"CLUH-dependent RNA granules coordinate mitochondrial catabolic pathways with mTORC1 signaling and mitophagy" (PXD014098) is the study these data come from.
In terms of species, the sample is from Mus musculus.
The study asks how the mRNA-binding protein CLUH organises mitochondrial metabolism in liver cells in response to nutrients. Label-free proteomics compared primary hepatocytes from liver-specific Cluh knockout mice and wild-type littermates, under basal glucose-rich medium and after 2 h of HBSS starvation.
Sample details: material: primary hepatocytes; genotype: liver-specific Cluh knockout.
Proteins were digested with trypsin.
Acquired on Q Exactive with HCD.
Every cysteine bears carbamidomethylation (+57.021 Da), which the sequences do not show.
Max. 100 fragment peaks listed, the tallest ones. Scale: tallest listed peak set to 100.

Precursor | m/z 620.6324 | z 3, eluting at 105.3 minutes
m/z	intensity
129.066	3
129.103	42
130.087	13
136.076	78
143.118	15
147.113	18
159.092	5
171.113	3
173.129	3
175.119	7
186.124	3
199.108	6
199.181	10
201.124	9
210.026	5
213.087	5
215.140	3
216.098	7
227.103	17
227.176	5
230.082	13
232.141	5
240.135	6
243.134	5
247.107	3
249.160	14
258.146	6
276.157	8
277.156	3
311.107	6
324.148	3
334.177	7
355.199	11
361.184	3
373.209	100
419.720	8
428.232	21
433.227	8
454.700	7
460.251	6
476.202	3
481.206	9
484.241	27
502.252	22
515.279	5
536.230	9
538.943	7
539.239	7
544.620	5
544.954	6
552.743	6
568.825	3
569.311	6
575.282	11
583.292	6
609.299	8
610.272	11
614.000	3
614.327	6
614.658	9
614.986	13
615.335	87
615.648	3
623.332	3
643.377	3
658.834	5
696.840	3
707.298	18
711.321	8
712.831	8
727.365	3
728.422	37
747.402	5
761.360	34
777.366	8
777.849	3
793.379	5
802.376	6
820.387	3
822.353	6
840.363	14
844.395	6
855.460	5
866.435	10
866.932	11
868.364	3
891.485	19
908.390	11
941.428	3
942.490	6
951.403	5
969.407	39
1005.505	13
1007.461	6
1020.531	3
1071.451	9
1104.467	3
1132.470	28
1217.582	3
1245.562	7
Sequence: TNWHATEQ[Deamidated]YIIEPEK [99%]
PTMs: deamidation on Q8
Precursor error: +0.9 ppm
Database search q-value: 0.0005
From protein: Dimethylglycine dehydrogenase, mitochondrial (Dmgdh, Q9DBT9)
Protein positions: 147-161
Neutral mass: 1858.875 Da
Order not shown by the fragments: T1-N2, W3-H4
Fragment ions: y1-H2O (129.103), y1-NH3 (130.087), Y immonium (136.076), y1 (147.113), W immonium (159.092), internal-EP-CO (199.108), internal-II-CO (199.181), internal-IE-CO (215.140), b2 (216.098), internal-EP (227.103), internal-II (227.176), internal-IE (243.134), internal-YI-CO (249.160), y2-H2O (258.146), y2 (276.157), internal-YI (277.156), internal-WH (324.148), y3-H2O (355.199), y3 (373.209), b8-H2O^2 (476.202), y4-H2O (484.241), y4 (502.252), b4 (539.239), y9^2 (575.282), b5 (610.272), y5 (615.335), b6 (711.321), y6 (728.422), b7-H2O (822.353), b7 (840.363), y7 (891.485), b8-H2O (951.403), b8 (969.407), y8 (1020.531), b9 (1132.470), b10 (1245.562)